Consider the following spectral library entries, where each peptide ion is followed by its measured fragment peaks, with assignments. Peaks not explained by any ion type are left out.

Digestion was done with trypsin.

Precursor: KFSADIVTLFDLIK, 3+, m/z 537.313
<pre>
120.081;622 <imm(F)>
129.101;299 <y1-H2O>
147.112;215 <y1>
260.196;150 <y2>
373.280;105 <y3>
376.184;290 <internal-LFD>
549.267;552 <b5>
635.373;628 <y5>
662.351;1000 <b6>
748.465;373 <y6>
761.420;193 <b7>
849.508;740 <y7>
</pre>
Conf.: 0.99